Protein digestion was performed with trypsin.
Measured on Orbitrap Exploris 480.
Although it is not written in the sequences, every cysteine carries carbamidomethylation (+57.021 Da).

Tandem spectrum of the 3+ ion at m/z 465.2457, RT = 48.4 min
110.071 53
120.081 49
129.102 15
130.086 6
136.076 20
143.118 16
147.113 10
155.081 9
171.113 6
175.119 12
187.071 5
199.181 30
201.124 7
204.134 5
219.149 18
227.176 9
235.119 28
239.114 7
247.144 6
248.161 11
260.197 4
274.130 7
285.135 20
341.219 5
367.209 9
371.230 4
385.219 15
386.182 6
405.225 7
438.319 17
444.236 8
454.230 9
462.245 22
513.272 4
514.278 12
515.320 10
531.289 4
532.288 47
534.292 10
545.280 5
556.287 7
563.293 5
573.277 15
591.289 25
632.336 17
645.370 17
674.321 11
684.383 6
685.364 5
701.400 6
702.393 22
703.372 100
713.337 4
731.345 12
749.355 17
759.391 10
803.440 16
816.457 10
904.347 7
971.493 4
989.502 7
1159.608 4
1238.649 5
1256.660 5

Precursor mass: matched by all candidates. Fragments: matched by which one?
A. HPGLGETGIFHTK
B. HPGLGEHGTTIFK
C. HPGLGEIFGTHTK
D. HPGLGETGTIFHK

The peptide is HPGLGETGIFHTK (A).

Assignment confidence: confident, 99%
Peak assignments: {"y1": 147.113, "y2": 248.161, "y3": 385.219, "y4": 532.288, "y5": 645.370, "y6": 702.393, "y7": 803.440, "y9": 989.502, "y11": 1159.608, "y12": 1256.660, "b2": 235.119, "b4": 405.225, "b5": 462.245, "b6": 591.289, "b8": 749.355, "y1-H2O": 129.102, "y1-NH3": 130.086, "y3-H2O": 367.209, "y4-H2O": 514.278, "y6-H2O": 684.383, "y6-NH3": 685.364, "y9-H2O": 971.493, "y12-H2O": 1238.649, "b3-H2O": 274.130, "b5-H2O": 444.236, "b6-H2O": 573.277, "b7-H2O": 674.321, "b8-H2O": 731.345, "a6": 563.293, "internal GL-CO": 143.118, "internal PG": 155.081, "internal GL": 171.113, "internal GE": 187.071, "internal HT": 239.114, "internal FH": 285.135, "internal FHT": 386.182, "internal PGLGE": 454.230, "imm. H": 110.071, "imm. F": 120.081}